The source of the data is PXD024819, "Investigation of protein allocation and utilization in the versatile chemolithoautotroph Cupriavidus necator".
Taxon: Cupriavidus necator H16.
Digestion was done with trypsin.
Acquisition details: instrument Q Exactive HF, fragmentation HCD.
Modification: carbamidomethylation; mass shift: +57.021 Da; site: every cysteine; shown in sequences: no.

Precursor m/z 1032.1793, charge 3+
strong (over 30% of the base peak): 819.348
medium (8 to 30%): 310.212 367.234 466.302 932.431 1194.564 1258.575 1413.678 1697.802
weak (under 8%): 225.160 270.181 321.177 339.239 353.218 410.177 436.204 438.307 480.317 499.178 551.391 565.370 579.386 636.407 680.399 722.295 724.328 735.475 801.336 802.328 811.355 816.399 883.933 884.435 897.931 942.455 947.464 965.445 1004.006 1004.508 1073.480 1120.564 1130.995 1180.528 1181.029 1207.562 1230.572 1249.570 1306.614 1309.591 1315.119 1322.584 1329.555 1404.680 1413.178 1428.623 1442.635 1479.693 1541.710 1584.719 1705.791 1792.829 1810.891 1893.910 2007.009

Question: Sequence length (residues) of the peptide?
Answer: Number of residues: 30.

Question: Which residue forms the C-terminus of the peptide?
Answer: The residue is lysine (K).

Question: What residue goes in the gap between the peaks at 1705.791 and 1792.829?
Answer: Peak-to-peak difference 87.038; matches serine (S), residue mass 87.032.

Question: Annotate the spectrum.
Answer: 321.177 = y3, 436.204 = y4, 722.295 = y7, 819.348 = y8, 410.177 = y8(2+), 932.431 = y9, 1194.564 = y11, 1309.591 = y12, 1479.693 = y14, 1705.791 = y16, 1792.829 = y17, 965.445 = y18(2+), 1073.480 = y20(2+), 1130.995 = y21(2+), 1180.528 = y22(2+), 1258.575 = y24(2+), 1315.119 = y25(2+), 1413.178 = y27(2+), 942.455 = y27(3+), 270.181 = b3, 367.234 = b4, 466.302 = b5, 579.386 = b6, 636.407 = b7, 735.475 = b8, 801.336 = y8-H2O, 802.328 = y8-NH3, 1249.570 = y24-H2O(2+), 1306.614 = y25-NH3(2+), 339.239 = a4, 438.307 = a5, 551.391 = a6, 310.212 = int(PVI), 353.218 = int(GVPV), 499.178 = int(PGNDD), 565.370 = int(PVIGVV), 1181.029 = y22(2+) iso1, 1413.678 = y27(2+) iso1

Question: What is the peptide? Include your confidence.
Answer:
  LGVPVIGVVDTN(deam)HSPEGIDYVIPGNDDSSK (prob. 95%)